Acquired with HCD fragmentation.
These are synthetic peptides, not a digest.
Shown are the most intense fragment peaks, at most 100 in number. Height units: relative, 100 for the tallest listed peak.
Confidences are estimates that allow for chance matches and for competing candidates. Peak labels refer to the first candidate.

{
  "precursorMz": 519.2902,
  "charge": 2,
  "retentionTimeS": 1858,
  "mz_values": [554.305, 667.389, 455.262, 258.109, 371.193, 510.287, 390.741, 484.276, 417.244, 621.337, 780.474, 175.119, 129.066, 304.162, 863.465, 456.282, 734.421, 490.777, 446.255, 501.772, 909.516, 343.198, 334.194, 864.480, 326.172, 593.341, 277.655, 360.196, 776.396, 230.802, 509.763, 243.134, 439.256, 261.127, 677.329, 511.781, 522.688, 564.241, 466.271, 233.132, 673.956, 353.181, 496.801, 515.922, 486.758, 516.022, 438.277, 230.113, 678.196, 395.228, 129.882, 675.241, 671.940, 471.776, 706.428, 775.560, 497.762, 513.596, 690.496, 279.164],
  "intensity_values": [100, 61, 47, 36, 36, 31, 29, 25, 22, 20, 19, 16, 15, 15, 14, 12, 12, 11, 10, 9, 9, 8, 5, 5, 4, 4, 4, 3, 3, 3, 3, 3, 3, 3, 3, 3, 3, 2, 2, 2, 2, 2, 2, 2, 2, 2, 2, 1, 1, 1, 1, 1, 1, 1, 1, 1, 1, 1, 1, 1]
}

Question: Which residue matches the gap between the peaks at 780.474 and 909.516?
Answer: Measured gap 129.042 versus residue mass 129.043: a match to glutamate (E).

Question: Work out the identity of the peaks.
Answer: 175.119: y1, 304.162: y2, 417.244: y3, 554.305: y4, 277.655: y4^2+, 667.389: y5, 780.474: y6, 390.741: y6^2+, 909.516: y7, 455.262: y7^2+, 490.777: y8^2+, 129.066: b2, 258.109: b3, 371.193: b4, 484.276: b5, 621.337: b6, 734.421: b7, 863.465: b8, 446.255: y7-H2O^2+, 353.181: b4-H2O, 466.271: b5-H2O, 230.113: a3, 343.198: a4, 456.282: a5, 593.341: a6, 706.428: a7, 510.287: precursor-H2O^2+, 243.134: int(EL)

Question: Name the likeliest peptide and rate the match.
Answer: GAELLHLER
ID confidence: 0.99